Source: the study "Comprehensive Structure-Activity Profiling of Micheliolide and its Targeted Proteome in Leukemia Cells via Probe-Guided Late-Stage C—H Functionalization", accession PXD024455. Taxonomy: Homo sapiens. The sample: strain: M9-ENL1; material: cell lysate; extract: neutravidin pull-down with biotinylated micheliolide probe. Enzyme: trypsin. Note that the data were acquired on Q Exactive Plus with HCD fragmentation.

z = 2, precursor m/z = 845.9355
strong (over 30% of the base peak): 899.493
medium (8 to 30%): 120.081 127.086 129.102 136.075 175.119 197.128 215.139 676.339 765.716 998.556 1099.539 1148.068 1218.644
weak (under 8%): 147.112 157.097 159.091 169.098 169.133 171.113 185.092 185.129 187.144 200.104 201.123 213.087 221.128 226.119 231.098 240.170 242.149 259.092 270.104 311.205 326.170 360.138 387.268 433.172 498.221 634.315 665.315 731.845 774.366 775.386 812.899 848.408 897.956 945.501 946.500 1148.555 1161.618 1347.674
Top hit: ITEEGYVPTAQDVLR
Assignment confidence: secure, 99%
Modified residues: none
Chemical formula: C74H119N19O26
Precursor mass error: -0.5 ppm
Intensity explained: 55%
Peak assignments: 175.12 y1; 387.27 y3; 899.49 y8; 998.56 y9; 1161.62 y10; 1218.64 y11; 1347.67 y12; 215.14 b2; 197.13 b2-H2O; 326.17 b3-H2O; 774.37 b7-H2O; 187.14 a2; 200.10 int AQ; 213.09 int TE-H2O; 231.10 int TE; 259.09 int EE; 360.14 int TEE; 136.08 Y immonium